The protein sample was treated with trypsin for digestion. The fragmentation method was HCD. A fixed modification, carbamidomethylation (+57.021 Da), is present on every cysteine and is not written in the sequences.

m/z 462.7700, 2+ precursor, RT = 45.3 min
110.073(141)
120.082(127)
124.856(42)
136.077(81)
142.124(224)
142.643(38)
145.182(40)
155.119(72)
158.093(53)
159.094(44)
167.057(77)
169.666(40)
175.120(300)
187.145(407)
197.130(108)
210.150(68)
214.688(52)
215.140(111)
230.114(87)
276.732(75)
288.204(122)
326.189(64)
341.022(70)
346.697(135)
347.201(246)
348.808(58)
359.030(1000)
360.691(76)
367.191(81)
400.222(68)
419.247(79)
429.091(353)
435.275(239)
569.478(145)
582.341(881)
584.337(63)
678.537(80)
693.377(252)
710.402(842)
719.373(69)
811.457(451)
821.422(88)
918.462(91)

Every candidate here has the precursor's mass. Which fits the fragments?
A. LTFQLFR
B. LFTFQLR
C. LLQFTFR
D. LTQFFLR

Final answer: D, LTQFFLR. For the b and y ions, the match counts are 5 for A, 3 for B, 2 for C and 7 for D.

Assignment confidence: high
Ion assignments: 120.08 (F immonium), 158.09 (y(1)-NH3), 175.12 (y(1)), 187.15 (a(2)), 197.13 (b(2)-H2O), 215.14 (b(2)), 230.11 (internal TQ), 288.20 (y(2)), 435.28 (y(3)), 582.34 (y(4)), 693.38 (y(5)-NH3), 710.40 (y(5)), 811.46 (y(6))